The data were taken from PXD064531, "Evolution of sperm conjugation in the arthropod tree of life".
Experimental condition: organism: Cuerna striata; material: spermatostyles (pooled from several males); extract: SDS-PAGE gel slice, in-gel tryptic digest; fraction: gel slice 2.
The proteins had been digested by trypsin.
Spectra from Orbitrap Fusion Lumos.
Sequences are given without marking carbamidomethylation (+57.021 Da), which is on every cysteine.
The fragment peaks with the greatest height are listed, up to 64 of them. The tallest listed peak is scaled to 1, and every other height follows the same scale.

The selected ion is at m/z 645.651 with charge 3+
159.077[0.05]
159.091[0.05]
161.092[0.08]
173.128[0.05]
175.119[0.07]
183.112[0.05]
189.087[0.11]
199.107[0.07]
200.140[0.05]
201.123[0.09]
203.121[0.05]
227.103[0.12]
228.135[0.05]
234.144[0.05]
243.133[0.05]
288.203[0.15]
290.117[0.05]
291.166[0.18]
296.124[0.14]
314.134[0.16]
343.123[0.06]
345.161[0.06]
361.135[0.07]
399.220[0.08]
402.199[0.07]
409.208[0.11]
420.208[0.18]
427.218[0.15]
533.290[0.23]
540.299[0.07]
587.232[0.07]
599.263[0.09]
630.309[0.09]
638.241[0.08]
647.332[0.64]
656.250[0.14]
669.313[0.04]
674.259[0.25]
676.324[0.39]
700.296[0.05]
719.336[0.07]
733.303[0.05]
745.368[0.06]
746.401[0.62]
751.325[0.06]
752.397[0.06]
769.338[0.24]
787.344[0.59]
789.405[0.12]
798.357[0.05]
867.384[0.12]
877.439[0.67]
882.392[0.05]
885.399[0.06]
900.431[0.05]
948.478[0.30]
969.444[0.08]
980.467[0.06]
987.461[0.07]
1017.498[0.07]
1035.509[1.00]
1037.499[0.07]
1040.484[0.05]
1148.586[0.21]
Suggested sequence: STGDPESLISAM(ox)VNLE(me)GGK [30%]; alternatively something unlisted [70%]
Fragment matches:
| m/z | ion |
|---|---|
| 159.08 | internal TG |
| 161.09 | a2 |
| 173.13 | internal SL-CO |
| 183.11 | internal SL-H2O |
| 189.09 | b2 |
| 199.11 | internal PE-CO |
| 200.14 | internal NL-CO |
| 201.12 | internal SL |
| 227.10 | internal PE |
| 228.14 | internal NL |
| 296.12 | internal PES-H2O |
| 314.13 | internal PES |
| 343.12 | b4-H2O |
| 361.14 | b4 |
| 427.22 | internal PESL |
| 540.30 | internal PESLI |
| 587.23 | b6 |
| 656.25 | b7-H2O |
| 674.26 | b7 |
| 769.34 | b8-H2O |
| 787.34 | b8 |
| 877.44 | y8 |
| 900.43 | b9 |
| 948.48 | y9 |
| 969.44 | b10-H2O |
| 987.46 | b10 |
| 1017.50 | y10-H2O |
| 1035.51 | y10 |
| 1040.48 | b11-H2O |
| 1148.59 | y11 |